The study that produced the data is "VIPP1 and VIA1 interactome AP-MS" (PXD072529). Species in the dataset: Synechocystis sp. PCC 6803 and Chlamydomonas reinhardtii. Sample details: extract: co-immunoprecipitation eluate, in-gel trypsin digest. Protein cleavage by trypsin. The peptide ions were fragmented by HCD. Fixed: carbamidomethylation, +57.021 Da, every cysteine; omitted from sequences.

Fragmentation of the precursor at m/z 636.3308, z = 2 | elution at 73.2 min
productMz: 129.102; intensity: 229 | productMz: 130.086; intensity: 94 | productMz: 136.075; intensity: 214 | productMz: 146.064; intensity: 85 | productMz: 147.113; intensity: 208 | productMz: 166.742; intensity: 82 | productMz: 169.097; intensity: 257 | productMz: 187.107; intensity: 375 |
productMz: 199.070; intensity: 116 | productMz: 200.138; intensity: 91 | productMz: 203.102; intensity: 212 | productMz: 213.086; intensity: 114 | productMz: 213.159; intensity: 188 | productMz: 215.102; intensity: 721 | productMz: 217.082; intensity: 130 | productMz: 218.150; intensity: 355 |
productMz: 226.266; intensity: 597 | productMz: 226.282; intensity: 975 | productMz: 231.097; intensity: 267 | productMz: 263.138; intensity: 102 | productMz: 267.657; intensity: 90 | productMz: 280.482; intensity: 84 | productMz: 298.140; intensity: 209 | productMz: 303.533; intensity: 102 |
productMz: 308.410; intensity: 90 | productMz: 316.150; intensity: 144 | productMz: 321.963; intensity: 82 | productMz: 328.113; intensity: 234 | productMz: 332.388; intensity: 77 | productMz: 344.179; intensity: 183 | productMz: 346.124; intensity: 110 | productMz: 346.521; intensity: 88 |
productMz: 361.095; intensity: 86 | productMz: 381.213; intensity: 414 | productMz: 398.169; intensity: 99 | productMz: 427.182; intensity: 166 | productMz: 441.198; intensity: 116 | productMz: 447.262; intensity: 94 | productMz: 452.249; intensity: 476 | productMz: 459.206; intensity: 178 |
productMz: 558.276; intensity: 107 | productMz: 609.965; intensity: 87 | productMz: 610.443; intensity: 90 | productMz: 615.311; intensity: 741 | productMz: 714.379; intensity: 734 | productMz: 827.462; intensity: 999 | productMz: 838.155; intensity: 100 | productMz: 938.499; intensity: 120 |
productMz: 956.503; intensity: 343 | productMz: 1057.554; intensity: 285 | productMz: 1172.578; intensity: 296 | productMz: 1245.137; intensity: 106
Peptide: VDTELVYAYAK - 99%
Modifications: none
Intensity explained: 75%
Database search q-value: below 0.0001
From protein: Clathrin heavy chain (CHLRE_02g101400v5, A0A2K3E2B8)
Position in protein: 1180-1190
Observed mass: 1270.647 Da
Order not fixed by the main ion series: none
Peak labels: 129.102 = y1-H2O; 130.086 = y1-NH3; 136.075 = immonium Y; 147.113 = y1; 187.107 = a2; 199.070 = int(DT-H2O); 200.138 = y2-H2O; 203.102 = int(TE-CO); 213.086 = int(TE-H2O); 213.159 = int(LV); 215.102 = b2; 217.082 = int(DT); 218.150 = y2; 231.097 = int(TE); 263.138 = int(VY); 298.140 = b3-H2O; 316.150 = b3; 328.113 = int(DTE-H2O); 344.179 = int(TEL); 346.124 = int(DTE); 381.213 = y3; 398.169 = int(YAY); 427.182 = b4-H2O; 447.262 = int(LVYA); 452.249 = y4; 459.206 = int(DTEL); 558.276 = b5; 615.311 = y5; 714.379 = y6; 827.462 = y7; 938.499 = y8-H2O; 956.503 = y8; 1057.554 = y9; 1172.578 = y10